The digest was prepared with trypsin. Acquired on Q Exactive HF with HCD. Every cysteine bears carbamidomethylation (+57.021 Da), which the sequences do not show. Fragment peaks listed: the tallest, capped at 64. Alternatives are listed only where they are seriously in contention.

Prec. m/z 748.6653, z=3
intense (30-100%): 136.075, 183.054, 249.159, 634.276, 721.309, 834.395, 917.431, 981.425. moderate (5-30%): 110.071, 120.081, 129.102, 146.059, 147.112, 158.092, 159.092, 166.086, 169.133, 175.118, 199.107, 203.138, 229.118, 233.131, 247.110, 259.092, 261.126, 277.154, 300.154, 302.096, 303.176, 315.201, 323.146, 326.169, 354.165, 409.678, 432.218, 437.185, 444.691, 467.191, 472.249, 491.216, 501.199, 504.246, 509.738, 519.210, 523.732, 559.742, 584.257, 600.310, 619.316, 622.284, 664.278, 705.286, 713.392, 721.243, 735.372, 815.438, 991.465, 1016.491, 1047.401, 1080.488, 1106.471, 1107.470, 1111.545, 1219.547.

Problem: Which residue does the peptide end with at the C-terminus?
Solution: Arginine (R)

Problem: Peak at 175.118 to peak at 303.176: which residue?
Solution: The residue mass of glutamine (Q) is 128.059, which matches the gap of 128.058.

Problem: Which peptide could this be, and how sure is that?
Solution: EELM[Oxidation]WEGSSVVM[Oxidation]LSSDEQR
How sure: 0.99

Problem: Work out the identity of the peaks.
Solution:
158.09 y1-NH3
159.09 W immonium
175.12 y1
233.13 LM[Oxidation]-CO internal
247.11 VM[Oxidation] internal
259.09 b2
261.13 LM[Oxidation] internal
303.18 y2
354.17 b3-H2O
432.22 y3
491.22 y8 2+
501.20 b4-H2O
519.21 b4
634.28 y5
705.29 b5
721.31 y6
834.40 y7
917.43 y8-CH4SO
981.43 y8
1016.49 y9-CH4SO
1047.40 b9-H2O
1080.49 y9